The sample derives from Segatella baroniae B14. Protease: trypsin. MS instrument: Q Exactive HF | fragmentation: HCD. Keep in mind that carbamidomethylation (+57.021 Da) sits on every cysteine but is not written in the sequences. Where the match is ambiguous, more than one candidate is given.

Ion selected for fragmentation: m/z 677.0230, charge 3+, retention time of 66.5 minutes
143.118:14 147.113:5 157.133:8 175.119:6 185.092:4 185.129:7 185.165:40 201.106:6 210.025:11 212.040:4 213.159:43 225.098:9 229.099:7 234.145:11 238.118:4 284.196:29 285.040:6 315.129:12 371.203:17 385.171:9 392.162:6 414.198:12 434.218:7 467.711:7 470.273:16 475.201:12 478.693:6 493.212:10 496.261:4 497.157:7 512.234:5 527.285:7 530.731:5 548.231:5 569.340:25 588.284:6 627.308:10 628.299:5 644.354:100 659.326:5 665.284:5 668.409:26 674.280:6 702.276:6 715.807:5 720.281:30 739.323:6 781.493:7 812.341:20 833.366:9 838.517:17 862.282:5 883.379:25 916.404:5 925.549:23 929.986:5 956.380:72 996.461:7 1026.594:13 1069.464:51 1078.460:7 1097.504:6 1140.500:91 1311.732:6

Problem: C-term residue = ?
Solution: That is lysine (K).

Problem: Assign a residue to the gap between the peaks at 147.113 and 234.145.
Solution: The gap amounts to 87.032; the matching residue is serine (S) at residue mass 87.032.

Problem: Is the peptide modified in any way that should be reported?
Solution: None.

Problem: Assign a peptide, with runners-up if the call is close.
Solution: {"GIPSAEYGDLTSGLVVVHSK": 0.99}

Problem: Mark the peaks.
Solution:
| m/z | ion |
|---|---|
| 668.409 | y6 |
| 569.340 | y5 |
| 925.549 | y9 |
| 838.517 | y8 |
| 371.203 | y3 |
| 470.273 | y4 |
| 143.118 | a2 |
| 1026.594 | y10 |
| 234.145 | y2 |
| 781.493 | y7 |
| 1311.732 | y13 |
| 147.113 | y1 |
| 929.986 | y18++ |